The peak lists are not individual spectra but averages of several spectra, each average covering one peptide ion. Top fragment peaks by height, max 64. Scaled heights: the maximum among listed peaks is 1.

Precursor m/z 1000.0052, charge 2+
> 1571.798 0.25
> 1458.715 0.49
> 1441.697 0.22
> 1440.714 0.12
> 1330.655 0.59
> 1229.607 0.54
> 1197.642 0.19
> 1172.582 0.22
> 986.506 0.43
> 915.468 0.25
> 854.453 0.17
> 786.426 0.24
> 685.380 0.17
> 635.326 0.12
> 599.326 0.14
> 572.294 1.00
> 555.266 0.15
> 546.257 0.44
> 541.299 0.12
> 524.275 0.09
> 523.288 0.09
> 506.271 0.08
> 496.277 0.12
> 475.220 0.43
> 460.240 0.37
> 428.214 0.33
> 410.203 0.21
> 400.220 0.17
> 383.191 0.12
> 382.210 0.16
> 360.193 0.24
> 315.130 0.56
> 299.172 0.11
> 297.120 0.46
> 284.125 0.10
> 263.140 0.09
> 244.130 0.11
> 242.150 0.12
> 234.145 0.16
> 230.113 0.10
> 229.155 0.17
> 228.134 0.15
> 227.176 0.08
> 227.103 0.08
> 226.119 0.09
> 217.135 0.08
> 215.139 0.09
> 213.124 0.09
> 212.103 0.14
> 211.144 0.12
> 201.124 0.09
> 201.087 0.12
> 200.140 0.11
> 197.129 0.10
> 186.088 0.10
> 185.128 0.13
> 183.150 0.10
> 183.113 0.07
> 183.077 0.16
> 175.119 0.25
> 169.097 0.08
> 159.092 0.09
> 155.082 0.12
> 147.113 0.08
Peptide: EANLLQTGWAETLPNWR
Posterior probability: 99%
Theoretical neutral mass: 1997.9959 Da
Intensity explained: 68%
Bonds covered: 13 of 16
Source protein: Protein YnjB (ynjB, P76223)
Location: 109-125
Protein's organism: Escherichia coli
Residues whose order the peaks leave open: E1-A2, P14-W16
Peak annotations:
> 1571.798 0.25 "y13"
> 1458.715 0.49 "y12"
> 1441.697 0.22 "y12-NH3"
> 1440.714 0.12 "y12-H2O"
> 1330.655 0.59 "y11"
> 1229.607 0.54 "y10"
> 1197.642 0.19 "?"
> 1172.582 0.22 "y9"
> 986.506 0.43 "y8"
> 915.468 0.25 "y7"
> 854.453 0.17 "?"
> 786.426 0.24 "y6"
> 685.380 0.17 "y5"
> 635.326 0.12 "?"
> 599.326 0.14 "?"
> 572.294 1.00 "y4"
> 555.266 0.15 "y4-NH3"
> 546.257 0.44 "?"
> 541.299 0.12 "b5"
> 524.275 0.09 "b5-NH3"
> 523.288 0.09 "b5-H2O"
> 506.271 0.08 "?"
> 496.277 0.12 "?"
> 475.220 0.43 "?"
> 460.240 0.37 "?"
> 428.214 0.33 "b4"
> 410.203 0.21 "b4-H2O"
> 400.220 0.17 "a4"
> 383.191 0.12 "?"
> 382.210 0.16 "?"
> 360.193 0.24 "?"
> 315.130 0.56 "b3"
> 299.172 0.11 "int ANL"
> 297.120 0.46 "b3-H2O"
> 284.125 0.10 "?"
> 263.140 0.09 "?"
> 244.130 0.11 "?"
> 242.150 0.12 "int LQ"
> 234.145 0.16 "?"
> 230.113 0.10 "int QT"
> 229.155 0.17 "?"
> 228.134 0.15 "int NL"
> 227.176 0.08 "int LL"
> 227.103 0.08 "?"
> 226.119 0.09 "?"
> 217.135 0.08 "?"
> 215.139 0.09 "int TL"
> 213.124 0.09 "?"
> 212.103 0.14 "int PN"
> 211.144 0.12 "int LP"
> 201.124 0.09 "?"
> 201.087 0.12 "b2"
> 200.140 0.11 "int NL-CO"
> 197.129 0.10 "int TL-H2O"
> 186.088 0.10 "int AN"
> 185.128 0.13 "?"
> 183.150 0.10 "int LP-CO"
> 183.113 0.07 "?"
> 183.077 0.16 "b2-H2O"
> 175.119 0.25 "y1"
> 169.097 0.08 "?"
> 159.092 0.09 "Imm-W"
> 155.082 0.12 "?"
> 147.113 0.08 "?"

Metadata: Organism: Escherichia coli. Fragmentation technique: HCD.